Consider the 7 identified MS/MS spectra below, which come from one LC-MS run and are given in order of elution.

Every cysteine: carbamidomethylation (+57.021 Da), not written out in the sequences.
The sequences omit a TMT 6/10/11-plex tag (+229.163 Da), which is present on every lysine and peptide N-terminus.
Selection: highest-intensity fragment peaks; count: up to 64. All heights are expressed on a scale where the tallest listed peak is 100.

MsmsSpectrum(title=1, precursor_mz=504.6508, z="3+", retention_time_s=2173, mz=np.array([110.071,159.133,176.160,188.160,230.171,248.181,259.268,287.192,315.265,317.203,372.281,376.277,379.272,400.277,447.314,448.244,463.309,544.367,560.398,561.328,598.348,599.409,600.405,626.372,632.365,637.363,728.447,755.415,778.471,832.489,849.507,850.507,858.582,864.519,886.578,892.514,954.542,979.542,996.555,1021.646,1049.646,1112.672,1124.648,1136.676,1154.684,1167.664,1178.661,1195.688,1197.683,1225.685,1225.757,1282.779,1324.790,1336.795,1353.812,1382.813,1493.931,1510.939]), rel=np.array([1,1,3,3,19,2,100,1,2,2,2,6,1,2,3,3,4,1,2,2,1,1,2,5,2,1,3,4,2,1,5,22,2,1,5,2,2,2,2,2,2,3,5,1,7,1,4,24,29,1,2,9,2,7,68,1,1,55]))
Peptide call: GLKEYSK
Posterior probability: 90%
Not ruled out: none
Chemical formula: C61[13C]12H121N12[15N]3O18; Calculated monoisotopic mass: 1510.9328 Da; Measured neutral mass: 1510.931 Da; Stretches of unproven order: none
Peak annotations: whole tag = 230.171, b1 = 287.192, a2 = 372.281, y1 = 376.277, b3++ = 379.272, b2 = 400.277, y2 = 463.309, y3 = 626.372, y4 = 755.415, a4 = 858.582, b4 = 886.578, a5 = 1021.646, b5 = 1049.646, y5 = 1112.672, b6 = 1136.676, y6 = 1225.757

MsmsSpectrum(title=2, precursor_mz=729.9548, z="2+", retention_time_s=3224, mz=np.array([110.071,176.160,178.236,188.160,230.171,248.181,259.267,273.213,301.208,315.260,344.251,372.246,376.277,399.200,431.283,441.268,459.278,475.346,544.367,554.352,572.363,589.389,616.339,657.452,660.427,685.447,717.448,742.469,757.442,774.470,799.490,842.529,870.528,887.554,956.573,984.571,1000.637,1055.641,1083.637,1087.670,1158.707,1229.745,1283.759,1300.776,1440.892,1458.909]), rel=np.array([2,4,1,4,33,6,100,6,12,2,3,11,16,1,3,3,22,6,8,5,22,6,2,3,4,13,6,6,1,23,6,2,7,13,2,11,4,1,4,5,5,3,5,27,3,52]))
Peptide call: AASLIGGANVK
Posterior probability: 99%
Not ruled out: none
Chemical formula: C59[13C]8H117N15[15N]2O18; Calculated monoisotopic mass: 1457.8972 Da; Measured neutral mass: 1457.895 Da; Stretches of unproven order: none
Peak annotations: whole tag = 230.171, a1 = 273.213, b1 = 301.208, a2 = 344.251, b2 = 372.246, y1 = 376.277, a3 = 431.283, b3-H2O = 441.268, b3 = 459.278, y2 = 475.346, a4 = 544.367, b4-H2O = 554.352, b4 = 572.363, y3 = 589.389, a5 = 657.452, y4 = 660.427, b5 = 685.447, y5 = 717.448, b6 = 742.469, y6-NH3 = 757.442, y6 = 774.470, b7 = 799.490, a8 = 842.529, b8 = 870.528, y7 = 887.554, a9 = 956.573, b9 = 984.571, y8 = 1000.637, a10 = 1055.641, b10 = 1083.637, y9 = 1087.670, y10 = 1158.707, precursor = 1458.909

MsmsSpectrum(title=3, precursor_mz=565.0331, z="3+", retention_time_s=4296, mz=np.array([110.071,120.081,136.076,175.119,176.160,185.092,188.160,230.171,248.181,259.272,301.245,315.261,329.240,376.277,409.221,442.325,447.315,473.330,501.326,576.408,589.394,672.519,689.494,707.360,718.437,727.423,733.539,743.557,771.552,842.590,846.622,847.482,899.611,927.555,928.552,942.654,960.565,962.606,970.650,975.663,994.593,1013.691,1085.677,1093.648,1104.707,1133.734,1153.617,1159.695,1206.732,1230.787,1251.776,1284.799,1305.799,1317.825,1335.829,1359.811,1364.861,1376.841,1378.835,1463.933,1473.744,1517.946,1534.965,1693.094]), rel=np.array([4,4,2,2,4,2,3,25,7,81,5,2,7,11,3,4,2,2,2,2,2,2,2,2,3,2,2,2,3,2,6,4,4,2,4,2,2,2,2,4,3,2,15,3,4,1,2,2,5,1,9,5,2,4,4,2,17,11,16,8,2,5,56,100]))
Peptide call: VLFEELKK
Posterior probability: 99%
Not ruled out: none
Chemical formula: C72[13C]12H140N13[15N]3O19; Calculated monoisotopic mass: 1692.0794 Da; Measured neutral mass: 1692.077 Da; Stretches of unproven order: none
Peak annotations: Imm-F = 120.081, whole tag = 230.171, a1 = 301.245, b1 = 329.240, y1 = 376.277, b2 = 442.325, b3 = 589.394, b4 = 718.437, y2 = 733.539, y3 = 846.622, b5 = 847.482, b6 = 960.565, y4 = 975.663, y5 = 1104.707, y6 = 1251.776, b7 = 1317.825, y7 = 1364.861, precursor = 1693.094

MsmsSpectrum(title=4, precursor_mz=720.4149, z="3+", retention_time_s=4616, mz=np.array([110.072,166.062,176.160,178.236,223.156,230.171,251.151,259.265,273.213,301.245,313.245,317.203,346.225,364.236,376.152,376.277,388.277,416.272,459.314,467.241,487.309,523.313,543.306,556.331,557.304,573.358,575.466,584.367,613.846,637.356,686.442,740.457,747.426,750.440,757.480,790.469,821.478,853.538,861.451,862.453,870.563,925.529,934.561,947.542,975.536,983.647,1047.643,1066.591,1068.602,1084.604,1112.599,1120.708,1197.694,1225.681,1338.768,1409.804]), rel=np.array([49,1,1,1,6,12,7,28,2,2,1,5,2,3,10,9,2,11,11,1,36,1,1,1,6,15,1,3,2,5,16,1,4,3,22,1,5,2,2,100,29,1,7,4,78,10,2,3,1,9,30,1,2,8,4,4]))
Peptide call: SVAPYDLHILALNM(ox)K
Posterior probability: 99%
Not ruled out: none
Chemical formula: C93[13C]8H165N21[15N]2O26S; Calculated monoisotopic mass: 2158.2226 Da; Measured neutral mass: 2158.223 Da; Stretches of unproven order: none
Peak annotations: Imm-H = 110.072, internal LH-CO = 223.156, whole tag = 230.171, internal LH = 251.151, b1 = 317.203, internal LHI = 364.236, internal PYD = 376.152, y1 = 376.277, a2 = 388.277, b2 = 416.272, a3 = 459.314, b3 = 487.309, y2 = 523.313, y3-CH4SO = 573.358, b4 = 584.367, y3 = 637.356, y4-CH4SO = 686.442, b5 = 747.426, y4 = 750.440, y5-CH4SO = 757.480, y5 = 821.478, b6 = 862.453, y6-CH4SO = 870.563, y6 = 934.561, a7 = 947.542, b7 = 975.536, y7-CH4SO = 983.647, y7 = 1047.643, a8 = 1084.604, b8 = 1112.599, y8-CH4SO = 1120.708, a9 = 1197.694, b9 = 1225.681, b10 = 1338.768, b11 = 1409.804

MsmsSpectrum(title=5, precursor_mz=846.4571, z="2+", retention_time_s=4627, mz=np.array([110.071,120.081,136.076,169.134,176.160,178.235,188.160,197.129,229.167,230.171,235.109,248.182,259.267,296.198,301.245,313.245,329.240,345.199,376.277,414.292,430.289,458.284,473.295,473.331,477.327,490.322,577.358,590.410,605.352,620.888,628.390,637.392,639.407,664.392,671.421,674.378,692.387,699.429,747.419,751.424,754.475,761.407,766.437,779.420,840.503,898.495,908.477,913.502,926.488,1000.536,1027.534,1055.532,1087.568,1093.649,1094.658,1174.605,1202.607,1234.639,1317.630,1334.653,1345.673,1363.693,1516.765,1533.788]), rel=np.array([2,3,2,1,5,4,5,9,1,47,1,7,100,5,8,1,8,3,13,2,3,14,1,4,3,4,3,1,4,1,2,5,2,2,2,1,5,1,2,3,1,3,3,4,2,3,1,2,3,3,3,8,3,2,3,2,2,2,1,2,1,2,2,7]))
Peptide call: VEFSSFEFNK
Posterior probability: 99%
Not ruled out: none
Chemical formula: C74[13C]8H120N14[15N]2O22; Calculated monoisotopic mass: 1690.8972 Da; Measured neutral mass: 1690.900 Da; Stretches of unproven order: none
Peak annotations: Imm-F = 120.081, whole tag = 230.171, a1 = 301.245, b1 = 329.240, y1 = 376.277, a2 = 430.289, b2 = 458.284, y2-NH3 = 473.295, y2 = 490.322, a3 = 577.358, b3 = 605.352, y3 = 637.392, a4 = 664.392, b4-H2O = 674.378, b4 = 692.387, a5 = 751.424, b5-H2O = 761.407, y4 = 766.437, b5 = 779.420, a6 = 898.495, b6-H2O = 908.477, y5 = 913.502, b6 = 926.488, y6 = 1000.536, a7 = 1027.534, b7 = 1055.532, y7 = 1087.568, a8 = 1174.605, b8 = 1202.607, y8 = 1234.639, y9-H2O = 1345.673, y9 = 1363.693

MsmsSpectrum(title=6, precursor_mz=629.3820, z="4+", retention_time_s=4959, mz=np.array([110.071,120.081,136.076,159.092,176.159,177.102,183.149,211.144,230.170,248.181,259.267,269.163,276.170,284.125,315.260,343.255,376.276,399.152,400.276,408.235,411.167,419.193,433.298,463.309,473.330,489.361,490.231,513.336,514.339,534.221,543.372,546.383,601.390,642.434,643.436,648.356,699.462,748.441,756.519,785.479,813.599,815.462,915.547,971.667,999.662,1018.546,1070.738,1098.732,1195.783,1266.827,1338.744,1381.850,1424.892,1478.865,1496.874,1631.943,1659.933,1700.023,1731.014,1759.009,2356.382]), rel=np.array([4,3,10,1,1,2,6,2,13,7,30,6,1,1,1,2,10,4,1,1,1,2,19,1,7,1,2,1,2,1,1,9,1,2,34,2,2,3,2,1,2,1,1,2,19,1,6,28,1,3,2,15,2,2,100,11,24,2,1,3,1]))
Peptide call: LIKGEVPADDYVLPIGK
Posterior probability: 99%
Not ruled out: none
Chemical formula: C109[13C]12H199N22[15N]3O31; Calculated monoisotopic mass: 2513.5077 Da; Measured neutral mass: 2513.499 Da; Stretches of unproven order: I2-K3, G4-E5
Peak annotations: Imm-Y = 136.076, internal LP-CO = 183.149, internal LP = 211.144, whole tag = 230.170, internal PAD = 284.125, a1 = 315.260, b1 = 343.255, y1 = 376.276, internal PADD = 399.152, y2 = 433.298, y3 = 546.383, y4 = 643.436, y5 = 756.519, b3 = 813.599, a5 = 971.667, b5 = 999.662, a6 = 1070.738, b6 = 1098.732, b7 = 1195.783, b8 = 1266.827, b9 = 1381.850, b10-H2O = 1478.865, b10 = 1496.874, a11 = 1631.943, b11 = 1659.933, a12 = 1731.014, b12 = 1759.009

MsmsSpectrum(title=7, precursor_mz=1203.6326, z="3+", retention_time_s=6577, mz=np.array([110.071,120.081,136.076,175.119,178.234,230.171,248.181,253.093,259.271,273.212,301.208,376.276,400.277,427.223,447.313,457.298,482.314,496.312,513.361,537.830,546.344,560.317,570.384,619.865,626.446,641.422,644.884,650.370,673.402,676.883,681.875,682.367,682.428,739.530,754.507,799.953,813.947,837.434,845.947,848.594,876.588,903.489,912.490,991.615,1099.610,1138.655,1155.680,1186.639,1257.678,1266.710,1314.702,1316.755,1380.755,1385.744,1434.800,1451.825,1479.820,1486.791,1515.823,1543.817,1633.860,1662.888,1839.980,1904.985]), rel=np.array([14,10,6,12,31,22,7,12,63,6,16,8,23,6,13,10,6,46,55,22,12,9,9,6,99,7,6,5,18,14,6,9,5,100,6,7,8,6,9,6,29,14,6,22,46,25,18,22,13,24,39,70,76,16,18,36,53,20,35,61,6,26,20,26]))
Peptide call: AVLLIHDM(ox)QNYFVDAFTAGASPVTELSANIR
Posterior probability: 90%
Not ruled out: none
Chemical formula: C159[13C]4H255N40[15N]O49S; Calculated monoisotopic mass: 3607.8548 Da; Measured neutral mass: 3607.876 Da; Stretches of unproven order: V13-D14, P22-V23, T24-E25, S27-I30
Peak annotations: Imm-H = 110.071, Imm-F = 120.081, Imm-Y = 136.076, y1 = 175.119, whole tag = 230.171, internal HD = 253.093, a1 = 273.212, b1 = 301.208, b2 = 400.277, internal PVTE = 427.223, b7++ = 496.312, b3 = 513.361, y5 = 560.317, b4 = 626.446, y6 = 673.402, b10-H2O++ = 681.875, b10-NH3++ = 682.367, b5 = 739.530, b12-NH3++ = 837.434, b12++ = 845.947, a6 = 848.594, b6 = 876.588, y8 = 903.489, b7 = 991.615, y10 = 1099.610, b8 = 1138.655, y11 = 1186.639, y12 = 1257.678, b9 = 1266.710, y13 = 1314.702, b10-CH4SO = 1316.755, b10 = 1380.755, y14 = 1385.744, b11-CH4SO = 1479.820, y15 = 1486.791, a11 = 1515.823, b11 = 1543.817, y16 = 1633.860, b14 = 1904.985

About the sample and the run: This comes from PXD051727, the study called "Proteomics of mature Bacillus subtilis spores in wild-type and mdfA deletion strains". Organism of origin: Bacillus subtilis PY79. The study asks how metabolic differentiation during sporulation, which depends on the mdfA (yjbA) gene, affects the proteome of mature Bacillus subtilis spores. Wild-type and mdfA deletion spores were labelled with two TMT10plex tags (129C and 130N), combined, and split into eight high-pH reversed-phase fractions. Sample details: strain: PY79; material: mature spores; extract: high pH reversed-phase peptide fraction; fraction: 6. Protein cleavage by trypsin. Data were collected on Orbitrap Fusion.